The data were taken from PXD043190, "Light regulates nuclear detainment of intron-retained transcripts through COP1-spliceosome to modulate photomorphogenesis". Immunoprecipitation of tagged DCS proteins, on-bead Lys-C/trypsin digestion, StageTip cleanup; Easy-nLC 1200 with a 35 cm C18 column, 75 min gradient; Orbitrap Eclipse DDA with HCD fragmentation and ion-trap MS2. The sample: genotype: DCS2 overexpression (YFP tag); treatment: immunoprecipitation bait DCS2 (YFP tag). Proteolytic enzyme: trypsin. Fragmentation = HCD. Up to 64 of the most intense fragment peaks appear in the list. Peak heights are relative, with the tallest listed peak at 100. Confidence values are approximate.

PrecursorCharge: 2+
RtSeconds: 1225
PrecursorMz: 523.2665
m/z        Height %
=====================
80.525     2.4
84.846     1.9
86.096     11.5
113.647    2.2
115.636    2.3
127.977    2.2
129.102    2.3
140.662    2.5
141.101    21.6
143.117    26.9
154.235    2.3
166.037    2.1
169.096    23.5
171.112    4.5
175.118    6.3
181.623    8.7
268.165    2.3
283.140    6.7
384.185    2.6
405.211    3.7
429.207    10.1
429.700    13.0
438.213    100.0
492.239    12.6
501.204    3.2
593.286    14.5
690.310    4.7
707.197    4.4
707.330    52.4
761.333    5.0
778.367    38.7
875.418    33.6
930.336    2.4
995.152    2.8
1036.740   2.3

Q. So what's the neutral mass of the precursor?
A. The expression (m/z − 1.00728) × 2 evaluates to 1044.518 Da.

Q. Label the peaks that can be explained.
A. 175.118 -> y1 +R | 405.211 -> y3 +TE | 492.239 -> y4 +S | 593.286 -> y5 +T | 707.330 -> y6 +N | 778.367 -> y7 +A | 875.418 -> y8 +P | 438.213 -> y8²⁺ | 171.112 -> b2 +GL | 268.165 -> b3 +P | 690.310 -> y6-NH3 | 761.333 -> y7-NH3 | 429.207 -> y8-H2O²⁺ | 429.700 -> y8-NH3²⁺ | 143.117 -> a2 | 141.101 -> int. PA-CO | 169.096 -> int. PA | 283.140 -> int. PAN | 384.185 -> int. PANT | 86.096 -> L/I immonium

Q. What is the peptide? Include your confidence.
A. GLPANTSTER
Est. probability: 99%
Not ruled out: none

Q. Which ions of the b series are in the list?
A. b2 and b3.